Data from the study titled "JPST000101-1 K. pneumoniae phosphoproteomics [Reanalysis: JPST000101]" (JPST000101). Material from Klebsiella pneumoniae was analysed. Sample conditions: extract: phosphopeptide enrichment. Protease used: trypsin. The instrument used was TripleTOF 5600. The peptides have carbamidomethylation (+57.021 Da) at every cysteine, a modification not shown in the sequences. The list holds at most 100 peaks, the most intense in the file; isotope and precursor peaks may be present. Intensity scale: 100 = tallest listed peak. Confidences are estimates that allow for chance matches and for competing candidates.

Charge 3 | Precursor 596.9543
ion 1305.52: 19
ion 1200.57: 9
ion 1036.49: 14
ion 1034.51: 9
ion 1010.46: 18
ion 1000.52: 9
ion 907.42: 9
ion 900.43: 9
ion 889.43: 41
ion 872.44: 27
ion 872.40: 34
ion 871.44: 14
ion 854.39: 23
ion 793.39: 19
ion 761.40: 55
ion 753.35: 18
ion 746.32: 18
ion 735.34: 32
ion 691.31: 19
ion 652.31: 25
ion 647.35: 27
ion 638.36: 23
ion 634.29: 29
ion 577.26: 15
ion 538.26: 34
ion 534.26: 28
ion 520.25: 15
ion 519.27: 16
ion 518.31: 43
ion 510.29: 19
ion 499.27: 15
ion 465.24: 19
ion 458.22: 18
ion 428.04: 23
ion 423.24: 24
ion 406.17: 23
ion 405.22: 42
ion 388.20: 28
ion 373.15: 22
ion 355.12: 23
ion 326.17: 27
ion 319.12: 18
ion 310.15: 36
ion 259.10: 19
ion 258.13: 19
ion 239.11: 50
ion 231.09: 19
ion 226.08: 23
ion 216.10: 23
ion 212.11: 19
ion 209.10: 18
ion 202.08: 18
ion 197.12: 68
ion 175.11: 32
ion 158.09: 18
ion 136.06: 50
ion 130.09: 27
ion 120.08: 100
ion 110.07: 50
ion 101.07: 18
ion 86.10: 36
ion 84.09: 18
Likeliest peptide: HTAIDGGTFQNEITER
Chance of being right: 99%
Modifications: none
Formula: C75H117N23O28
Precursor mass error: -1.5 ppm
Share of listed intensity explained: 46%
Bond coverage: 8 of 15
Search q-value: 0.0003
Observed mass: 1787.841 Da
Order not shown by the fragments: H1-T2, Q10-N11, E12-R16
Fragment matches:
L/I immonium	86.10
Q immonium	101.07
H immonium	110.07
F immonium	120.08
y1-NH3	158.09
internal GGT	216.10
b2	239.11
b3	310.15
b4-H2O	405.22
b4	423.24
internal NEIT	458.22
b5-H2O	520.25
b5	538.26
b6-H2O	577.26
b7-H2O	634.29
y5	647.35
b7	652.31
b8-H2O	735.34
b8	753.35
y7-H2O	871.44
y7-NH3	872.40
y7	889.43
b9	900.43
b10-H2O	1010.46
y8	1036.49